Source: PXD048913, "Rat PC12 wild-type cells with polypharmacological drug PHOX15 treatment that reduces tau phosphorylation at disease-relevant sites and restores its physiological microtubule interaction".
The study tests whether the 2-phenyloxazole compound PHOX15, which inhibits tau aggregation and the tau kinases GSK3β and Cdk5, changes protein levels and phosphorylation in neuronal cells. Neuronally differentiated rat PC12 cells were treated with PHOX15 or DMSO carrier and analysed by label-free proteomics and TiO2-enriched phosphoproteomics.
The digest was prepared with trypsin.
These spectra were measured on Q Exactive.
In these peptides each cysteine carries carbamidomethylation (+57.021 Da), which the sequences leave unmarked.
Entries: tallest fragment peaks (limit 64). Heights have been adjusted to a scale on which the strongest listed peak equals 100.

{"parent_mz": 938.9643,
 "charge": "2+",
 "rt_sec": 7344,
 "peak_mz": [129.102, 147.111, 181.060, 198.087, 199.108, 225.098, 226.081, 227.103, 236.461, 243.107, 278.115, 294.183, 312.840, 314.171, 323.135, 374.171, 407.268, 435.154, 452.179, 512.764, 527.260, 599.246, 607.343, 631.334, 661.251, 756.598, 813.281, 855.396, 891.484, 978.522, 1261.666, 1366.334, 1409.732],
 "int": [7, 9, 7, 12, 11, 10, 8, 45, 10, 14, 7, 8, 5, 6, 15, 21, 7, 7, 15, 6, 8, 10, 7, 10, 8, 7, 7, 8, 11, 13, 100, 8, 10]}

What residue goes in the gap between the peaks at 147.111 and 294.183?
The residue matching the gap of 147.072 is phenylalanine (F), residue mass 147.068.

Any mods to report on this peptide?
No, none.

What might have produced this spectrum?
QNPEFPWSGVQAEIFK (0.99)

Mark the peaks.
129.10 [y1-18]; 147.11 [y1]; 199.11 [PE-28 internal]; 225.10 [b2-18]; 226.08 [b2-17]; 227.10 [PE internal]; 243.11 [b2]; 294.18 [y2]; 314.17 [AEI internal]; 323.14 [b3-17]; 374.17 [PEF internal]; 407.27 [y3]; 452.18 [b4-17]; 527.26 [PWSGV internal]; 599.25 [b5-17]; 607.34 [y5]; 631.33 [y11^2]; 891.48 [y8]; 978.52 [y9]; 1261.67 [y11]